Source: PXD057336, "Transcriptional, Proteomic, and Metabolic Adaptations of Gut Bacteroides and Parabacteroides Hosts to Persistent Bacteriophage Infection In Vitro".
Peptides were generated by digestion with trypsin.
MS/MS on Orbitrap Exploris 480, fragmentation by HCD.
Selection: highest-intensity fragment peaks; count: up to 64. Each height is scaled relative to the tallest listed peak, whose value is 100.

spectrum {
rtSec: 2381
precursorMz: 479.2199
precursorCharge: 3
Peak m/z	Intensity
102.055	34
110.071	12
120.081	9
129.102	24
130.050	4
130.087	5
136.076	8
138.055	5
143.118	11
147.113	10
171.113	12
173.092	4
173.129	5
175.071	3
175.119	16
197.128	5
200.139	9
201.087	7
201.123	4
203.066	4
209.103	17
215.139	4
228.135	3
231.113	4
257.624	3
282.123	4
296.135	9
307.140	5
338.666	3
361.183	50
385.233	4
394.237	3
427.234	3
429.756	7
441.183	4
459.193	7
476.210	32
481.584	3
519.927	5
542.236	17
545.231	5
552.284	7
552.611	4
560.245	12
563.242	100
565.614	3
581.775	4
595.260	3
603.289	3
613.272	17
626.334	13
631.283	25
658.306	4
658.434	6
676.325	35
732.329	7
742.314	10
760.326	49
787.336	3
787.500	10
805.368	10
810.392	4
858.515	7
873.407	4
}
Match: AHSYTAELSDGER, 0.99
Modified residues: none
Monoisotopic mass: 1434.6375 Da
Intensity explained: 72%
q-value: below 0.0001
Neutral mass: 1434.638 Da
Stretches of unproven order: A1-H2, G11-E12
Matched peaks: 102.055 -> imm(E), 110.071 -> imm(H), 136.076 -> imm(Y), 173.092 -> TA internal, 173.129 -> LS-CO internal, 175.071 -> SD-CO internal, 175.119 -> y1, 201.087 -> AE internal, 201.123 -> LS internal, 203.066 -> SD internal, 209.103 -> b2, 282.123 -> y5²⁺, 296.135 -> b3, 307.140 -> b6-H2O²⁺, 338.666 -> y6²⁺, 361.183 -> y3, 441.183 -> b4-H2O, 459.193 -> b4, 476.210 -> y4, 542.236 -> b5-H2O, 545.231 -> y5-H2O, 560.245 -> b5, 563.242 -> y5, 603.289 -> a6, 613.272 -> b6-H2O, 631.283 -> b6, 676.325 -> y6, 732.329 -> a7, 742.314 -> b7-H2O, 760.326 -> b7, 805.368 -> y7, 873.407 -> b8